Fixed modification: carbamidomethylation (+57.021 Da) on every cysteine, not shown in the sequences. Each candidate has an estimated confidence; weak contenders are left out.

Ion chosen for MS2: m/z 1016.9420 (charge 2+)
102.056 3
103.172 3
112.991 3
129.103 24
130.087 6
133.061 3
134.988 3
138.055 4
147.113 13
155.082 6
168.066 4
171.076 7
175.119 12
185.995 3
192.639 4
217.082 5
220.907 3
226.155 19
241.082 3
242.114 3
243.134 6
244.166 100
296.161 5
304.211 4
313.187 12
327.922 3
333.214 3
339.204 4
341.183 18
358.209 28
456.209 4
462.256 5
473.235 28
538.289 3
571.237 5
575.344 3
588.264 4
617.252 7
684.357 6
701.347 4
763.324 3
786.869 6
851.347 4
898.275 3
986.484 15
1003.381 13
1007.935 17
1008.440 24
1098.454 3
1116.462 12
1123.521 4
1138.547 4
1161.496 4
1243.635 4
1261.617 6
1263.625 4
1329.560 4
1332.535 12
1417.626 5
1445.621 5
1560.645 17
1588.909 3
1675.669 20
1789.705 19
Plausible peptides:
1. EESDRPCEISEIDDNPK 99%
Mods: only the fixed ones
Backbone bonds with an ion: 10 of 16
Specificity: one end was not made by the enzyme
Residues whose order the peaks leave open: E1-D4, P6-E8, S10-E11
Labelled peaks: 147.113 [y1], 244.166 [y2], 358.209 [y3], 473.235 [y4], 588.264 [y5], 701.347 [y6], 786.869 [y13(2+)], 617.252 [b5], 1003.381 [b8], 1116.462 [b9], 1332.535 [b11], 1445.621 [b12], 1560.645 [b13], 1675.669 [b14], 1789.705 [b15], 129.103 [y1-H2O], 130.087 [y1-NH3], 226.155 [y2-H2O], 341.183 [y3-NH3], 456.209 [y4-NH3], 571.237 [y5-NH3], 241.082 [b2-H2O], 1098.454 [b9-H2O], 102.056 [a1], 1417.626 [a12], 1007.935 [precursor-H2O(2+)], 217.082 [int(ES)], 243.134 [int(EI)], 1008.440 [precursor-H2O(2+) isotope]

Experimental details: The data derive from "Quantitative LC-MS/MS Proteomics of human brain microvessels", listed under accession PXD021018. The sample was prepared from Homo sapiens. The peptides come from proteins digested with trypsin. The peptide ions were fragmented by HCD; the mass spectrometer was Q Exactive HF.